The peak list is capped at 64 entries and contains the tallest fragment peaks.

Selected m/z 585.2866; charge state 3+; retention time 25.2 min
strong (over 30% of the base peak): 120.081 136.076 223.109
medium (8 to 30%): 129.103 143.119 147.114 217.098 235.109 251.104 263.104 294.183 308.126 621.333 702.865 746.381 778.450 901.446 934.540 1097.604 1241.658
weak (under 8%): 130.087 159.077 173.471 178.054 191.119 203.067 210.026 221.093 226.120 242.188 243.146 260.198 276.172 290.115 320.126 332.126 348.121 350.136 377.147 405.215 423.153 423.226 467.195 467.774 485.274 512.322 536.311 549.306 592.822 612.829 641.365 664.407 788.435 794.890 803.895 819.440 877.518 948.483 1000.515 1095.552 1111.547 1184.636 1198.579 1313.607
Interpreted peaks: 120.081 = Imm-F | 223.109 = internal SY-CO | 136.076 = Imm-Y | 263.104 = b2 | 235.109 = a2 | 934.540 = y8 | 294.183 = y2 | 621.333 = y11^2 | 1241.658 = y11 | 778.450 = y6 | 746.381 = y13^2 | 129.103 = y1-H2O | 147.114 = y1 | 1097.604 = y9 | 702.865 = y12^2 | 251.104 = internal SY | 308.126 = internal SYG | 803.895 = y14^2 | 592.822 = y10^2 | 549.306 = y9^2 | 536.311 = y4 | 350.136 = b3 | 405.215 = y3-H2O | 332.126 = b3-H2O | 1184.636 = y10 | 242.188 = internal KL | 130.087 = y1-NH3 | 877.518 = y7 | 664.407 = y5 | 467.774 = y8^2 | 290.115 = internal SYG-H2O | 423.226 = y3 | 794.890 = y14-H2O^2 | 243.146 = internal NK | 221.093 = internal YG | 276.172 = y2-H2O | 485.274 = internal NKLE | 203.067 = internal DS | 423.153 = internal DSYG
Best hit: FDSYGSYGVNKLEFK - confident
Mods: none
Calculated mass: 1752.8359 Da
Mass error: +1.2 ppm
Intensity explained: 81%
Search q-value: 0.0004
Observed mass: 1752.838 Da
Order not fixed by the main ion series: none

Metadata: Origin (species): Candidatus Kuenenia stuttgartensis. Sample conditions: run type: fraction series; strain: CSTR1; material: cell extract; extract: size exclusion fraction F4 (0.5 mL); fraction: F4. Cleavage enzyme: trypsin. Spectra were acquired by HCD fragmentation; the instrument was Orbitrap Fusion.